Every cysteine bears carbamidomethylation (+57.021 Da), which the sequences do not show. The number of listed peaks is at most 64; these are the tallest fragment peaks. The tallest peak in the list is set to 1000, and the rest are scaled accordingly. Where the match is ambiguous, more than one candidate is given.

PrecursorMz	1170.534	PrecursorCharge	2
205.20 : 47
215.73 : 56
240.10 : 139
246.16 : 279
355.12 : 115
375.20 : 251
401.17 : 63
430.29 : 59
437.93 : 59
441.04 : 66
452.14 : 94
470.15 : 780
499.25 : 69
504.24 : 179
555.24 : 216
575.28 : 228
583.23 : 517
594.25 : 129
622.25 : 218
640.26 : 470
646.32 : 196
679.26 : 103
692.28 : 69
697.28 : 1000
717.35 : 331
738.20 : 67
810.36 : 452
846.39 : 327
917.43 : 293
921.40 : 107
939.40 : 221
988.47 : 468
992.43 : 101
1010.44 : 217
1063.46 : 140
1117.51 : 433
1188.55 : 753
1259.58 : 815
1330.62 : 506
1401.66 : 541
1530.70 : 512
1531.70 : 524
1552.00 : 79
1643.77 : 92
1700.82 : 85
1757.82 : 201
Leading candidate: [Gln->pyro-Glu]-QQDDLGGLEAAAAEAAEAAAEEAR
Conf.: 0.99
Chemical formula: C95H150N28O41 | Theoretical neutral mass: 2339.0513 Da | Bond coverage: 21 of 23 | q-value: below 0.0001 | Taxon: Chaetomium thermophilum | Order not shown by the fragments: Q1-Q2, A23-R24
Assignments: b2 = 240.10; y2 = 246.16; b3 = 355.12; y3 = 375.20; int(DDLG) = 401.17; b4-H2O = 452.14; b4 = 470.15; y4 = 504.24; a5 = 555.24; y5 = 575.28; b5 = 583.23; b6-H2O = 622.25; b6 = 640.26; y6 = 646.32; b7-H2O = 679.26; b7 = 697.28; y7 = 717.35; b8 = 810.36; y8 = 846.39; y9 = 917.43; b9-H2O = 921.40; b9 = 939.40; y10 = 988.47; b10-H2O = 992.43; b10 = 1010.44; b11-H2O = 1063.46; y11 = 1117.51; y12 = 1188.55; y13 = 1259.58; y14 = 1330.62; y15 = 1401.66; y16 = 1530.70; y16 isotope = 1531.70; y17 = 1643.77; y18 = 1700.82; y19 = 1757.82

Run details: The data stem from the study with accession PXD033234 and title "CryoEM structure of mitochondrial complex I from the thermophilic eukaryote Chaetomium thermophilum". Species sampled: Thermochaetoides thermophila. Sample conditions: material: purified mitochondrial complex I. Enzyme used for proteolysis: trypsin. MS/MS on Orbitrap Fusion Lumos, fragmentation by HCD.